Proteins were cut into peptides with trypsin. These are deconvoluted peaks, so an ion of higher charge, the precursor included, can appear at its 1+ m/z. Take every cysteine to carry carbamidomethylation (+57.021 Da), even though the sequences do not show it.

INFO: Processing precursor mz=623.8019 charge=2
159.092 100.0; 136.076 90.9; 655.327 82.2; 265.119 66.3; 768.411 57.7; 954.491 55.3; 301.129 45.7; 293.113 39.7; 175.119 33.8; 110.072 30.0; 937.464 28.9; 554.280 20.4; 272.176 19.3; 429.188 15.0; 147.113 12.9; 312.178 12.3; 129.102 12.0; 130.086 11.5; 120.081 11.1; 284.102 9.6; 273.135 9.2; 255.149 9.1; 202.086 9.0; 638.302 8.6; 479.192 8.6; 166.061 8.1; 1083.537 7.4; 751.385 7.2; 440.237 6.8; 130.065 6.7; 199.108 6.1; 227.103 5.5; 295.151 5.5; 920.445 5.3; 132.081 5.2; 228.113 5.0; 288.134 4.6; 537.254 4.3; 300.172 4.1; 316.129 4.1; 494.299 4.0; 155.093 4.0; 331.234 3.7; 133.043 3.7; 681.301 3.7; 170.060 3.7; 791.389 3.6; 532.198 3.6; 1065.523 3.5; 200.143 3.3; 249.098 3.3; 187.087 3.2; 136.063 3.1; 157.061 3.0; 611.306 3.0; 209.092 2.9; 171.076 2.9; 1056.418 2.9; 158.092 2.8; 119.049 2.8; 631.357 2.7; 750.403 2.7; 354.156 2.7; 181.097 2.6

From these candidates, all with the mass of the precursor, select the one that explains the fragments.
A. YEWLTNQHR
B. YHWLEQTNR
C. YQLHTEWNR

Answer: A

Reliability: 0.99
Interpreted peaks:
| m/z | ion |
|---|---|
| 110.072 | H immonium |
| 136.076 | Y immonium |
| 158.092 | y(1)-NH3+ |
| 159.092 | W immonium |
| 175.119 | y(1)+ |
| 265.119 | a(2)+ |
| 272.176 | internal-WL-CO |
| 288.134 | internal-EW-CO |
| 293.113 | b(2)+ |
| 295.151 | y(2)-NH3+ |
| 300.172 | internal-WL |
| 312.178 | y(2)+ |
| 316.129 | internal-EW |
| 440.237 | y(3)+ |
| 479.192 | b(3)+ |
| 537.254 | y(4)-NH3+ |
| 554.280 | y(4)+ |
| 638.302 | y(5)-NH3+ |
| 655.327 | y(5)+ |
| 750.403 | y(6)-H2O+ |
| 751.385 | y(6)-NH3+ |
| 768.411 | y(6)+ |
| 937.464 | y(7)-NH3+ |
| 954.491 | y(7)+ |
| 1065.523 | y(8)-H2O+ |
| 1083.537 | y(8)+ |